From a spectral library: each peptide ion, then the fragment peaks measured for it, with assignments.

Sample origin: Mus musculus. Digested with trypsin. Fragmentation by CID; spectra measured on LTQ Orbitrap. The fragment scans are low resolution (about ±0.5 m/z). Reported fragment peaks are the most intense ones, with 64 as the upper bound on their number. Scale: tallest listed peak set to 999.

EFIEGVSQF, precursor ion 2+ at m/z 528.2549
216.14   70
284.23   20
364.36   24 "y3-NH3"
381.30   670 "y3"
382.39   62 "y3 iso1"
390.35   16 "b3"
397.37   49
435.48   13
456.39   11
492.37   37
501.40   17 "b4-H2O"
510.40   26
511.43   12
512.73   13
517.10   29
518.99   90 "precursor-H2O^2"
519.84   16
537.41   20 "y5"
646.92   21
647.73   17
657.44   48 "b6-H2O"
658.66   15
666.50   25 "y6"
667.62   14 "y6 iso1"
674.63   41
675.45   999 "b6"
676.35   117 "b6 iso1"
722.46   15
727.75   10
869.58   33
870.58   15
890.58   49 "b8"
Match confidence: 95%